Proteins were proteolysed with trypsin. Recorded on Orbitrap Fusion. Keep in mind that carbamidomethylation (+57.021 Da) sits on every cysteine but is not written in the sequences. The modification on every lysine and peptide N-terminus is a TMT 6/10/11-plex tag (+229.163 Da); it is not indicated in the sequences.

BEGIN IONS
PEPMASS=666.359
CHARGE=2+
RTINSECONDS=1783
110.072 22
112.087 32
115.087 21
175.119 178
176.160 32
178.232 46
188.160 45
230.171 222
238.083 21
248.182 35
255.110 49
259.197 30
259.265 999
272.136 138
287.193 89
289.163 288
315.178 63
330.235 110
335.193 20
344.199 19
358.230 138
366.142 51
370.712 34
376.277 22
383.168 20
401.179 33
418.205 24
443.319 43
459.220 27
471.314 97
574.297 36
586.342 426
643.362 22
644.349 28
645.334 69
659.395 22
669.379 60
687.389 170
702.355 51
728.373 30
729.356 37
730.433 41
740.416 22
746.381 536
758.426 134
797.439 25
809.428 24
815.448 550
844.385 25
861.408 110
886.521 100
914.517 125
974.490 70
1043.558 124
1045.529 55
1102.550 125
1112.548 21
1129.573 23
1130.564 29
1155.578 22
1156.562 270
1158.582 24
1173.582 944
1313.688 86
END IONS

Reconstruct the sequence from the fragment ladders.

For the precursor at m/z 666.359 in charge state 2+, the neutral mass is 1330.703 Da.

y series from the C-terminal end, starting value H2O + H+ (19.018):
y1 175.119: +156.101 = R
y2 289.163: +114.044 = N
y3 418.205: +129.042 = E
y ion 574.297: +156.092 = a gap (could be R, or G + V, in either order)
y ion 645.334: +71.037 = A
y ion 746.381: +101.047 = T
y ion 861.408: +115.027 = D
y ion 974.490: +113.082 = L/I
y ion 1045.529: +71.039 = A
Interval from the last y ion to the full peptide (MH+): 286.18 = G with the terminal +229.16

b-ion ladder, read starting at the N-terminus, from a single proton (1.007):
b1 287.193: +286.186 = G with the terminal +229.16
b2 358.230: +71.037 = A
b3 471.314: +113.084 = L/I
b4 586.342: +115.028 = D
b5 687.389: +101.047 = T
b6 758.426: +71.037 = A
b7 815.448: +57.022 = G
b8 914.517: +99.069 = V
b9 1043.558: +129.041 = E
From the last b ion to the whole peptide (MH+, less water): 270.14 = a gap (could be N + R, in either order)

Sequence matched: GALDTAGVENR (theoretical mass 1330.704 Da). Note that the steps do not separate L from I.

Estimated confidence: 0.99
Fragment annotation: imm R-17 at 112.087 | y1 at 175.119 | intact tag at 230.171 | a1 at 259.197 | y2-17 at 272.136 | b1 at 287.193 | y2 at 289.163 | a2 at 330.235 | b2 at 358.230 | y3-17 at 401.179 | y3 at 418.205 | a3 at 443.319 | b3 at 471.314 | y5 at 574.297 | b4 at 586.342 | y6 at 645.334 | a5 at 659.395 | b5-18 at 669.379 | b5 at 687.389 | y7-18 at 728.373 | y7-17 at 729.356 | a6 at 730.433 | b6-18 at 740.416 | y7 at 746.381 | b6 at 758.426 | b7-18 at 797.439 | b7 at 815.448 | y8-17 at 844.385 | y8 at 861.408 | a8 at 886.521 | b8 at 914.517 | y9 at 974.490 | b9 at 1043.558 | y10 at 1045.529